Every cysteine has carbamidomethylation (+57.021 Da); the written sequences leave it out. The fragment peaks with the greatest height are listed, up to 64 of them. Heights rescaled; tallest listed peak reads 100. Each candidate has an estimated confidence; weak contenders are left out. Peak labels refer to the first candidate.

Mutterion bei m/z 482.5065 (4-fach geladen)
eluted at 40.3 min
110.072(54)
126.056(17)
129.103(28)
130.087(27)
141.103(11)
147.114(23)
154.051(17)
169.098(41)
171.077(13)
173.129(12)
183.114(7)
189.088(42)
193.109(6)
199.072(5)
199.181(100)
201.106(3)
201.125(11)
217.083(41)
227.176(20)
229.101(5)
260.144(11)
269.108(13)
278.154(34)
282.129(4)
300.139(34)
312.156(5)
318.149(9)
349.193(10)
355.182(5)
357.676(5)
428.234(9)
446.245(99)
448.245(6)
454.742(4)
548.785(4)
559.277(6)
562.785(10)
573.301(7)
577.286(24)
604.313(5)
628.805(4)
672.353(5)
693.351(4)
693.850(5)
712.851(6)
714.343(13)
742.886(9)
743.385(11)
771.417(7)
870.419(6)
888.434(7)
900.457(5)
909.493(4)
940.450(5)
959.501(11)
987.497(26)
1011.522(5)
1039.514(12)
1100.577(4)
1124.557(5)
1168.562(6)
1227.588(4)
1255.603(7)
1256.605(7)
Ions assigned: 147.11 = y1 | 278.15 = y2 | 349.19 = y3 | 446.25 = y4 | 577.29 = y5 | 714.34 = y6 | 357.68 = y6^2 | 900.46 = y8 | 693.35 = y12^2 | 742.89 = y13^2 | 227.18 = b2 | 129.10 = y1-H2O | 130.09 = y1-NH3 | 260.14 = y2-H2O | 428.23 = y4-H2O | 199.18 = a2 | 141.10 = internal PA-CO | 169.10 = internal PA | 173.13 = internal LS-CO | 183.11 = internal LS-H2O | 189.09 = internal SE-CO | 199.07 = internal SE-H2O | 201.11 = internal PM-CO | 201.13 = internal LS | 217.08 = internal SE | 229.10 = internal PM | 269.11 = internal HM | 300.14 = internal MPA | 318.15 = internal MSV | 110.07 = immonium H | 693.85 = y12^2 iso1 | 743.39 = y13^2 iso1
Possible sequences:
1) ILSEVTRPMSVHMPAMK (confident, 99%)
Chemical formula: C83H143N23O23S3; Cleavages seen: 10 of 16; Residues the ladder does not order: S3-E4, T6-M9, S10-V11

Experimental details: The sample analysed here came from Homo sapiens. enzyme=trypsin. For these spectra the fragmentation method was HCD.